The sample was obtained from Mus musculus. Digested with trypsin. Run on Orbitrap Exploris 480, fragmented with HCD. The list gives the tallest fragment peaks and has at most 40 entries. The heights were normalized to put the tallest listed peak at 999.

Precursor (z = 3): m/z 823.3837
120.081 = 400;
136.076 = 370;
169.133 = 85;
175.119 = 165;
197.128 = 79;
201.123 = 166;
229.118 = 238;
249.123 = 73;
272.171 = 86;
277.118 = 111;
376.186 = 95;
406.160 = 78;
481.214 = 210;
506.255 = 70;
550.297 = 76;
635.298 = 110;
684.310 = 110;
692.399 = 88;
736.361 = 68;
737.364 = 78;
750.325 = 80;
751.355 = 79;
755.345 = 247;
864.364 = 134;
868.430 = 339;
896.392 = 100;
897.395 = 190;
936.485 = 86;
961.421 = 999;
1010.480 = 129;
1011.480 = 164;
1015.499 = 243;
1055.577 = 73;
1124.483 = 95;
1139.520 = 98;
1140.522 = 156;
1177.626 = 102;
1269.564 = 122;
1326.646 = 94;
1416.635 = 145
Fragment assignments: 175.119: y_1, 506.255: y_4, 635.298: y_5, 750.325: y_6, 864.364: y_7, 961.421: y_8, 481.214: y_8 2+, 1124.483: y_9, 684.310: b_6, 755.345: b_7, 868.430: b_8, 1015.499: b_9, 1326.646: b_12-H2O, 120.081: immonium F, 136.076: immonium Y
First choice: DNFHGLAIFLDTYPNDETTER, 99%
Modifications: none
Calculated mass: 2467.1292 Da
Precursor error: +0.0 ppm
From protein: Vesicular integral-membrane protein VIP36 (Lman2, Q9DBH5)
Position in protein: 154-174
Taxon: Mus musculus
Residues the ladder does not order: D1-L6, L10-T12, T18-E20
Apparently also in the isolation window: VEFEELC(+57.02)ADLFDR, charge 2, m/z 821.87; its peaks: 229.118: b_2, 376.186: b_3, 550.297: y_4, 736.361: y_6, 896.392: y_7